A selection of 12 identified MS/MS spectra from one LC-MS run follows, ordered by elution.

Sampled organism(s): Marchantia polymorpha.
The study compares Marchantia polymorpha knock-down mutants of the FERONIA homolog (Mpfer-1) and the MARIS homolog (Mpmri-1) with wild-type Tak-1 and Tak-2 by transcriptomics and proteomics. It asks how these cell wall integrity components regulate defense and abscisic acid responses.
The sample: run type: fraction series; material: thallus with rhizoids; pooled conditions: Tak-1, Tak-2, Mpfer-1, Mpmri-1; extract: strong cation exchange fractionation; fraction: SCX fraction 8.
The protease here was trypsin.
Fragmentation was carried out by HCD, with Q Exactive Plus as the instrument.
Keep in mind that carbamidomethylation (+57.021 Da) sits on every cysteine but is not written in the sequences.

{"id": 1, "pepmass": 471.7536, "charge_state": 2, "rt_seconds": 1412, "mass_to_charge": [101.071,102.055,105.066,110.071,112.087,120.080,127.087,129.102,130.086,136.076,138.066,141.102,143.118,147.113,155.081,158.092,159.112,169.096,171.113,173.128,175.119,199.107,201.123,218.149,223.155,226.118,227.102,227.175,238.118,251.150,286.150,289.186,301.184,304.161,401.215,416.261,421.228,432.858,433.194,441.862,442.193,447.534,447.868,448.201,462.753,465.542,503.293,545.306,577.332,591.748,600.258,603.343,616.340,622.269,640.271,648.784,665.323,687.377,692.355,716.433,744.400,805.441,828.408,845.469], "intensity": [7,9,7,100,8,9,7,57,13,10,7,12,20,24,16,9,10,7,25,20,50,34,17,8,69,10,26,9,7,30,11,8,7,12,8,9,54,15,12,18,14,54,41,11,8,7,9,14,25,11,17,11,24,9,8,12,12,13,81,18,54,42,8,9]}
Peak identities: 175.12: y1, 416.26: y4, 545.31: y5, 616.34: y6, 687.38: y7, 744.40: y8, 421.23: y9²⁺, 199.11: b2, 158.09: y1-NH3, 238.12: b3-H2O, 171.11: a2, 462.75: prec-H2O²⁺, 226.12: int(PGA), 102.06: immonium E, 112.09: immonium R-NH3
Best match: TPGAAEAAVR
ID confidence: high, 99%
Error: -0.4 ppm

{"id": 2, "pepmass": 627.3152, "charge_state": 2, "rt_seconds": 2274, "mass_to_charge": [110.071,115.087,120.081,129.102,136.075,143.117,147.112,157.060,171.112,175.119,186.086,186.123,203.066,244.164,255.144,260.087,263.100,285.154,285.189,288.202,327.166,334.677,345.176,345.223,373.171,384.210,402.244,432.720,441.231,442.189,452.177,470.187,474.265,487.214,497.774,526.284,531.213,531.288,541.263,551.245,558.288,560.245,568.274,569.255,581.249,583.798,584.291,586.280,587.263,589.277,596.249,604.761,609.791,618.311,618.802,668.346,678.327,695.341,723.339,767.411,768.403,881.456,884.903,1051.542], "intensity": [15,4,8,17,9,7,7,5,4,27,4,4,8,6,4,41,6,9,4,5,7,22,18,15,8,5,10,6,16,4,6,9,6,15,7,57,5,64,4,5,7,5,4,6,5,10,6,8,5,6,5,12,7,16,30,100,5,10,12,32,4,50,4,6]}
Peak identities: 175.12: y1, 288.20: y2, 345.22: y3, 474.27: y4, 531.29: y5, 668.35: y6, 334.68: y6²⁺, 767.41: y7, 384.21: y7²⁺, 881.46: y8, 441.23: y8²⁺, 497.77: y9²⁺, 526.28: y10²⁺, 583.80: y11²⁺, 203.07: b2, 260.09: b3, 373.17: b4, 487.21: b5, 586.28: b6, 723.34: b7, 432.72: y8-NH3²⁺, 470.19: b5-NH3, 568.27: b6-H2O, 569.26: b6-NH3, 345.18: a4, 558.29: a6, 695.34: a7, 618.31: prec-H2O²⁺, 618.80: prec-NH3²⁺, 143.12: int(GL-CO), 171.11: int(GL), 285.15: int(GLN), 110.07: immonium H
Best match: SDGLNVHGEGLR
ID confidence: high, 99%
Error: -0.1 ppm

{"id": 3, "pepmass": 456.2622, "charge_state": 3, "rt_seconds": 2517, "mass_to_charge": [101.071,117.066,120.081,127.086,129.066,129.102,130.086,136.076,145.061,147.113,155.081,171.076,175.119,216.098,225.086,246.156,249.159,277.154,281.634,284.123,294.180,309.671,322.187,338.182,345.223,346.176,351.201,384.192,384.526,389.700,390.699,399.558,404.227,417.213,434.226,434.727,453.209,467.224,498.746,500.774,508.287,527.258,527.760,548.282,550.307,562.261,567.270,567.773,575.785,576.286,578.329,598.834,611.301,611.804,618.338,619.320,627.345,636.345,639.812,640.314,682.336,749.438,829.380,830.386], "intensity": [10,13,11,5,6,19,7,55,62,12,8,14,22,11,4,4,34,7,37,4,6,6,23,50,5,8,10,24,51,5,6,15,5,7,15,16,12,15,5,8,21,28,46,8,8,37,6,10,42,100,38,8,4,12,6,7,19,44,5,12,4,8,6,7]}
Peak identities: 147.11: y1, 500.77: y9²⁺, 550.31: y10²⁺, 598.83: y11²⁺, 399.56: y11³⁺, 627.35: y12²⁺, 129.10: y1-H2O, 130.09: y1-NH3
Best match: IGPVERPPSVSTK
ID confidence: fairly high, 90%
Error: +2.3 ppm

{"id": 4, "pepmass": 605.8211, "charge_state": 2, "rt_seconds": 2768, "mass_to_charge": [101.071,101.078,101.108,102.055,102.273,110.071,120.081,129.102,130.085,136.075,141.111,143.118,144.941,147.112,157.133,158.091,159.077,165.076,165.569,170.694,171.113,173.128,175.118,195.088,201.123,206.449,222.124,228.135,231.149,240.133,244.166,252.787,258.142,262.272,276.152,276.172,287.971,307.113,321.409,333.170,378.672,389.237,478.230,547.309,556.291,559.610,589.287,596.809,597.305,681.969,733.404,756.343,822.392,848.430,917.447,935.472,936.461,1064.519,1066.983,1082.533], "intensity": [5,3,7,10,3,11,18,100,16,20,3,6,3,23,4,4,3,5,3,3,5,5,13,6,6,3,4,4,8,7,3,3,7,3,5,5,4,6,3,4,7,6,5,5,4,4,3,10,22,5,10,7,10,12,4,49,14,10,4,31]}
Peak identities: 147.11: y1, 276.15: y2, 389.24: y3, 547.31: y5, 733.40: y7, 848.43: y8, 1082.53: y10, 276.17: b2, 478.23: b4, 822.39: b8, 935.47: b9, 1064.52: b10, 129.10: y1-H2O, 130.09: y1-NH3, 258.14: y2-H2O, 917.45: y9-H2O, 101.11: a1, 596.81: prec-H2O²⁺, 597.31: prec-NH3²⁺, 159.08: int(SA), 102.06: immonium E, 120.08: immonium F
Best match: KFSDSVSALEK
ID confidence: high, 99%
Error: +2.9 ppm

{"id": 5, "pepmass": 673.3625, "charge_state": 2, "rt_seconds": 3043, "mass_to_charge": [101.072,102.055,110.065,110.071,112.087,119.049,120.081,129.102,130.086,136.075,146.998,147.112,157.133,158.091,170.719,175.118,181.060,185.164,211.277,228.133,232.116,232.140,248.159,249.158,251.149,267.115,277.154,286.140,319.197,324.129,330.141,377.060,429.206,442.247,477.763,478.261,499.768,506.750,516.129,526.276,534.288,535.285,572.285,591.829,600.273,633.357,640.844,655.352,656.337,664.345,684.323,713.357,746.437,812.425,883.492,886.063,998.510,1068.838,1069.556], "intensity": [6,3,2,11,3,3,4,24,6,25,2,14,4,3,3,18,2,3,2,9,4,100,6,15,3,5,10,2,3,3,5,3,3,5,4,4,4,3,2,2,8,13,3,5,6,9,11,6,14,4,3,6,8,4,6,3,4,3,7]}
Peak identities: 147.11: y1, 248.16: y2, 319.20: y3, 534.29: y5, 633.36: y6, 746.44: y7, 883.49: y8, 442.25: y8²⁺, 998.51: y9, 499.77: y9²⁺, 1069.56: y10, 535.29: y10²⁺, 591.83: y11²⁺, 277.15: b2, 600.27: b5, 713.36: b6, 812.43: b7, 129.10: y1-H2O, 130.09: y1-NH3, 526.28: y10-H2O²⁺, 249.16: a2, 664.35: prec-H2O²⁺, 324.13: int(ADH), 101.07: immonium Q, 110.07: immonium H, 136.08: immonium Y
Best match: YLADHIVSQATK
ID confidence: high, 99%
Error: +5.0 ppm

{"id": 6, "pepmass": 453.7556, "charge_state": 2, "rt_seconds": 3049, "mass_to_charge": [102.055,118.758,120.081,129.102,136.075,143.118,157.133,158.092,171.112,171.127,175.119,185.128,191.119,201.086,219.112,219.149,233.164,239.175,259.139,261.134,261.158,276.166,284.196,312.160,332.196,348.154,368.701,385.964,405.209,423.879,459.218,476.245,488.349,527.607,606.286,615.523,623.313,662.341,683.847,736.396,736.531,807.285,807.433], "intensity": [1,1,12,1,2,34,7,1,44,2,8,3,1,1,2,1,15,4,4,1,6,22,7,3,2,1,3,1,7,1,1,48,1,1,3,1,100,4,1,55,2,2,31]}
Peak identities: 175.12: y1, 276.17: y2, 405.21: y3, 476.25: y4, 623.31: y5, 312.16: y5²⁺, 736.40: y6, 368.70: y6²⁺, 807.43: y7, 171.11: b2, 284.20: b3, 158.09: y1-NH3, 259.14: y2-NH3, 459.22: y4-NH3, 606.29: y5-NH3, 143.12: a2, 157.13: int(AI-CO), 185.13: int(AI), 191.12: int(FA-CO), 201.09: int(AE), 219.11: int(FA), 233.16: int(IF-CO), 261.16: int(IF), 332.20: int(AIF), 348.15: int(FAE), 102.06: immonium E, 120.08: immonium F
Best match: VAIFAETR
ID confidence: high, 99%
Error: -0.5 ppm

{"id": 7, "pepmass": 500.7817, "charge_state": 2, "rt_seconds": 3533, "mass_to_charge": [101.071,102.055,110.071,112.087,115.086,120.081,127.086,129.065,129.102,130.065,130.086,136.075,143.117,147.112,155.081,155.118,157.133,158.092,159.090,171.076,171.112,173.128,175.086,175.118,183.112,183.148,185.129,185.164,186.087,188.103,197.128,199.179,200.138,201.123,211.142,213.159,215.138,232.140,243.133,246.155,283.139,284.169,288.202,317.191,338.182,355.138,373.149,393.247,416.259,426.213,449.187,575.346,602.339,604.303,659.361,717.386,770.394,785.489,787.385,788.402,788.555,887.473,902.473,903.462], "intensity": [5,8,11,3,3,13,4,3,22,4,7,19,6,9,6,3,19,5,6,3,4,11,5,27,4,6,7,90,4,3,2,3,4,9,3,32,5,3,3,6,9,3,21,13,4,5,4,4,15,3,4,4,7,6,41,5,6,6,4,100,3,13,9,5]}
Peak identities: 175.12: y1, 246.16: y2, 317.19: y3, 416.26: y4, 602.34: y5, 659.36: y6, 788.40: y7, 887.47: y8, 213.16: b2, 158.09: y1-NH3, 770.39: y7-H2O, 185.16: a2, 143.12: int(VA-CO), 171.11: int(VA), 355.14: int(EGW-H2O), 373.15: int(EGW), 102.06: immonium E, 112.09: immonium R-NH3, 159.09: immonium W
Best match: LVEGWVAAR
ID confidence: high, 99%
Error: -1.3 ppm

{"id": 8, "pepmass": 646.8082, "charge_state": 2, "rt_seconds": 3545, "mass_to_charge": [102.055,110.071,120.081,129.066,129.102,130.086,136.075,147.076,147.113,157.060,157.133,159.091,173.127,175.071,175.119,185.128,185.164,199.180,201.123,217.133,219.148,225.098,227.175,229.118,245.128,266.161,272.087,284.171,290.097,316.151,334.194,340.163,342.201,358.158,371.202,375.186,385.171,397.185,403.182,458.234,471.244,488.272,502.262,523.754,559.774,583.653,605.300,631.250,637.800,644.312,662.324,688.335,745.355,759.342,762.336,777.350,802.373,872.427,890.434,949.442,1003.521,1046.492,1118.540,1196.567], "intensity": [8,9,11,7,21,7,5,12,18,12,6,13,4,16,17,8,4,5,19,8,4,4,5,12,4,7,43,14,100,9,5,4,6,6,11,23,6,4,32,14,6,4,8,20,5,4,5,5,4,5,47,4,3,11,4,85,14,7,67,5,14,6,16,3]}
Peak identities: 147.11: y1, 284.17: y2, 371.20: y3, 458.23: y4, 605.30: y5, 662.32: y6, 777.35: y7, 890.43: y8, 1003.52: y9, 502.26: y9²⁺, 1118.54: y10, 559.77: y10²⁺, 175.07: b2, 290.10: b3, 403.18: b4, 129.10: y1-H2O, 130.09: y1-NH3, 266.16: y2-H2O, 644.31: y6-H2O, 759.34: y7-H2O, 872.43: y8-H2O, 157.06: b2-H2O, 272.09: b3-H2O, 385.17: b4-H2O, 147.08: a2, 375.19: a4, 637.80: prec-H2O²⁺, 199.18: int(LL-CO), 201.12: int(DL-CO), 225.10: int(SH), 227.18: int(LL), 229.12: int(DL), 316.15: int(SDL), 342.20: int(DLL), 110.07: immonium H, 120.08: immonium F
Best match: SSDLLDGFSSHK
ID confidence: high, 99%
Error: -2.0 ppm

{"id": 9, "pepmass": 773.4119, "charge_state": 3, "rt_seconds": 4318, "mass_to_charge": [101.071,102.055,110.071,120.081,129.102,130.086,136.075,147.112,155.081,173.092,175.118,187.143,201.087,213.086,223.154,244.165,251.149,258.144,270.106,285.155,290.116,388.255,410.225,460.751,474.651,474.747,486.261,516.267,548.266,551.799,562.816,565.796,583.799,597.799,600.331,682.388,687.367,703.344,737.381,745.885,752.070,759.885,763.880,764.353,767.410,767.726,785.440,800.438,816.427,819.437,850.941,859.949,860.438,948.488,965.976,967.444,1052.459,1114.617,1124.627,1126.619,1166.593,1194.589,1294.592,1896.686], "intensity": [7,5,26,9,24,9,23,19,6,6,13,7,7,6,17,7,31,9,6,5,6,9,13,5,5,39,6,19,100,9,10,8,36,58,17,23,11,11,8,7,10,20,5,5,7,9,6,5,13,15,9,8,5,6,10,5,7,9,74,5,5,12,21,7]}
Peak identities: 147.11: y1, 388.26: y3, 600.33: y5, 687.37: y6, 800.44: y7, 1124.63: y11, 562.82: y11²⁺, 486.26: b4, 682.39: b6, 819.44: b7, 410.23: b7²⁺, 948.49: b8, 474.75: b8²⁺, 548.27: b9²⁺, 1194.59: b10, 597.80: b10²⁺, 703.34: b13²⁺, 759.89: b14²⁺, 816.43: b15²⁺, 859.95: b16²⁺, 965.98: b18²⁺, 129.10: y1-H2O, 130.09: y1-NH3, 258.14: y2-NH3, 850.94: b16-H2O²⁺, 1166.59: a10, 752.07: prec-CH4SO³⁺, 767.41: prec-H2O³⁺, 767.73: prec-NH3³⁺, 155.08: int(PG), 213.09: int(PD), 101.07: immonium Q, 102.06: immonium E, 110.07: immonium H
Best match: RTEVPVHEM[Oxidation]VPGGLLSPDLQK
ID confidence: high, 99%
Error: +1.7 ppm

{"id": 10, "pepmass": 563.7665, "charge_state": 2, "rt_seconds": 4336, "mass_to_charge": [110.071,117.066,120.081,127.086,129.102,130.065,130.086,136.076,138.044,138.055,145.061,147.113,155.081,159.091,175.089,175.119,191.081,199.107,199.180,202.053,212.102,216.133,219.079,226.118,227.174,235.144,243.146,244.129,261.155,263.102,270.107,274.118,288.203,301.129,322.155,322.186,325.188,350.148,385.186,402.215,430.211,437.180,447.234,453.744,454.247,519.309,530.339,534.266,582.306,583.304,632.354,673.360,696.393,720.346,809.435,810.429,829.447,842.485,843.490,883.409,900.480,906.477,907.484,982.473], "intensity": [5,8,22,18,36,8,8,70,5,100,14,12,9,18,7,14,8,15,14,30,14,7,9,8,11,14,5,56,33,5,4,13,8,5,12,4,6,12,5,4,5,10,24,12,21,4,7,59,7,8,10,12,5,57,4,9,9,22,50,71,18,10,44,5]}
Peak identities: 147.11: y1, 261.16: y2, 447.23: y3, 534.27: y4, 720.35: y5, 883.41: y6, 982.47: y7, 145.06: b2, 244.13: b3, 129.10: y1-H2O, 130.09: y1-NH3, 243.15: y2-H2O, 430.21: y3-NH3, 226.12: b3-H2O, 117.07: a2, 216.13: a3, 437.18: int(YWS), 136.08: immonium Y, 159.09: immonium W
Best match: SGVYWSWNK
ID confidence: fairly high, 90%
Error: -5.2 ppm

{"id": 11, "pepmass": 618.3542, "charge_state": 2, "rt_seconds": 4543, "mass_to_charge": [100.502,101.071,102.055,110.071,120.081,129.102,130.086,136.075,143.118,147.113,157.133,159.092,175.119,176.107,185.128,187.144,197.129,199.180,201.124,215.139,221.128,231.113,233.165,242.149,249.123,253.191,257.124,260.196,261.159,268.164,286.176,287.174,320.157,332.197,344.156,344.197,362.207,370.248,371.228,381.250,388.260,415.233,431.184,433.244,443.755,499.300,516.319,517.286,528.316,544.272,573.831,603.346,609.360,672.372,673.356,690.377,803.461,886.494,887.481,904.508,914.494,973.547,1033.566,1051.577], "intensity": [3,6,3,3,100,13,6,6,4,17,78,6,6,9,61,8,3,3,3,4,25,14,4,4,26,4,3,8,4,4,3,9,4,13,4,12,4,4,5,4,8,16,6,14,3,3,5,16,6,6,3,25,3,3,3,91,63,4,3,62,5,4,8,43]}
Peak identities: 147.11: y1, 260.20: y2, 516.32: y4, 603.35: y5, 690.38: y6, 803.46: y7, 904.51: y8, 1051.58: y9, 185.13: b2, 332.20: b3, 433.24: b4, 129.10: y1-H2O, 130.09: y1-NH3, 371.23: y3-NH3, 672.37: y6-H2O, 673.36: y6-NH3, 886.49: y8-H2O, 887.48: y8-NH3, 443.76: y8-H2O²⁺, 1033.57: y9-H2O, 517.29: y9-H2O²⁺, 573.83: y10-H2O²⁺, 415.23: b4-H2O, 528.32: b5-H2O, 157.13: a2, 187.14: int(TL-CO), 197.13: int(TL-H2O), 201.12: int(LS), 215.14: int(TL), 221.13: int(FT-CO), 231.11: int(FT-H2O), 233.17: int(LF-CO), 242.15: int(QL), 249.12: int(FT), 257.12: int(QQ), 261.16: int(LF), 344.16: int(SQQ), 344.20: int(LFT-H2O), 362.21: int(LFT), 101.07: immonium Q, 120.08: immonium F
Best match: ALFTLSSQQLK
ID confidence: high, 99%
Error: +1.4 ppm

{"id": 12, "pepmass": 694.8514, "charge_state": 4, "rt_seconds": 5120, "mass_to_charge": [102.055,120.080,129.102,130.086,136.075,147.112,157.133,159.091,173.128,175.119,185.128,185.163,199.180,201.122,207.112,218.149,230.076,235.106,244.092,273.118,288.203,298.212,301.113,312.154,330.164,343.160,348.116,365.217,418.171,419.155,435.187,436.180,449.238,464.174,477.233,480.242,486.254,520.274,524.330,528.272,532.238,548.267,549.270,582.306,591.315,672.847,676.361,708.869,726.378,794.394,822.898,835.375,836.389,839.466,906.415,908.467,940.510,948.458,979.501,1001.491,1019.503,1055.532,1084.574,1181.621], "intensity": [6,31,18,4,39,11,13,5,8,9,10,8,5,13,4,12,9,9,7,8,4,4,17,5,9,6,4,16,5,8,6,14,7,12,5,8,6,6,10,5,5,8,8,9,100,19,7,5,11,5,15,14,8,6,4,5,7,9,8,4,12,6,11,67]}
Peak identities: 175.12: y1, 288.20: y2, 524.33: y4, 726.38: y6, 839.47: y7, 940.51: y8, 1084.57: y10, 1181.62: y11, 591.32: y11²⁺, 672.85: y12²⁺, 794.39: y15²⁺, 822.90: y16²⁺, 201.12: b2, 486.25: b5, 835.38: b8, 948.46: b9, 1019.50: b10, 582.31: y11-H2O²⁺, 1055.53: y21-H2O²⁺, 1001.49: b10-H2O, 173.13: a2, 157.13: int(IA-CO), 185.13: int(IA), 207.11: int(AY-CO), 230.08: int(GGD), 235.11: int(AY), 244.09: int(GDA), 298.21: int(IAI), 301.11: int(GGDA), 343.16: int(IGGD), 102.06: immonium E, 136.08: immonium Y
Best match: VTDGLYEGIAIGGDAYPGSTLSDHVLR
ID confidence: high, 99%
Error: +1.8 ppm